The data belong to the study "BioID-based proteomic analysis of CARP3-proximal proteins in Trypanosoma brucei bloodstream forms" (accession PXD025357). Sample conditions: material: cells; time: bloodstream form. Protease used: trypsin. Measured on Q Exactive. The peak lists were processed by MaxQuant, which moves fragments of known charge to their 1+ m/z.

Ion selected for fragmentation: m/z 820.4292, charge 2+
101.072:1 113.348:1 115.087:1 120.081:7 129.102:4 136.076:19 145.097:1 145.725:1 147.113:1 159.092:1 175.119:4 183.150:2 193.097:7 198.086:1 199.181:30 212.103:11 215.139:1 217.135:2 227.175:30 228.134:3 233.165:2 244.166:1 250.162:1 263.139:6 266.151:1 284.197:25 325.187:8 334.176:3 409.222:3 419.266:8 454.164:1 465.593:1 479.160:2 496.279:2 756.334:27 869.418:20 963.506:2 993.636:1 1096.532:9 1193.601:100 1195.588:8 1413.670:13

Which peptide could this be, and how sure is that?
LLGYPNLISMESFR
Reliability: very high

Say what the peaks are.
  1193.601 y10
  227.175 b2
  199.181 a2
  756.334 y6
  284.197 b3
  869.418 y7
  136.076 Imm-Y
  1413.670 y12
  212.103 PN internal
  1096.532 y9
  325.187 PNL internal
  120.081 Imm-F
  175.119 y1
  409.222 y3
  228.134 NL internal
  334.176 LGY internal